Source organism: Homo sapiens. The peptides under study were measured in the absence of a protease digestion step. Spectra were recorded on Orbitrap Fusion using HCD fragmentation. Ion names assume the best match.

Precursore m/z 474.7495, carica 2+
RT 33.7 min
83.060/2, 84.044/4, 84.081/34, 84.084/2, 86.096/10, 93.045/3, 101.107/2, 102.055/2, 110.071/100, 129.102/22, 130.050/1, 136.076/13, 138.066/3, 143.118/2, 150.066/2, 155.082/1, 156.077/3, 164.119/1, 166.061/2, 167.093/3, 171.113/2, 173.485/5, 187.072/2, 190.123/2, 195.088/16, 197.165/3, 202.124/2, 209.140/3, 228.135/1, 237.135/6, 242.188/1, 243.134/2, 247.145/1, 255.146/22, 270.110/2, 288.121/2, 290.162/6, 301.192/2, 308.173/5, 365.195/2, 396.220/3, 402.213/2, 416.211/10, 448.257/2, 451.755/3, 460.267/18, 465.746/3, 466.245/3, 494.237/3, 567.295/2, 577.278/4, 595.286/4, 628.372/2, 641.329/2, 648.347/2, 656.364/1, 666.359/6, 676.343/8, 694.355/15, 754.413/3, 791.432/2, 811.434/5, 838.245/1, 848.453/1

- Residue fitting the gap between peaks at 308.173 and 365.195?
  The gap amounts to 57.022; the matching residue is glycine (G) at residue mass 57.021.

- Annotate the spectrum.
  110.071,Imm-H
255.146,y2
195.088,b2
694.355,b7
86.096,Imm-L/I
416.211,b8^2+
676.343,b7-H2O
666.359,a7
237.135,y2-H2O
290.162,b3-H2O
308.173,b3
811.434,y8
595.286,b6
84.044,Imm-E-H2O
577.278,b6-H2O
466.245,a5
494.237,b5
167.093,a2
754.413,y7
465.746,p-H2O^2+
143.118,GI-CO internal
270.110,GET-H2O internal
641.329,y6
288.121,GET internal
365.195,b4
102.055,Imm-E
187.072,GE internal
567.295,a6
171.113,GI internal
228.135,y4^2+

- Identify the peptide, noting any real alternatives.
  1. HGIGETVHV: 0.99

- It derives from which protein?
  Protein FAM91A1 (FAM91A1, Q658Y4), residues 608 to 616; number of other genes with the same peptide: 1.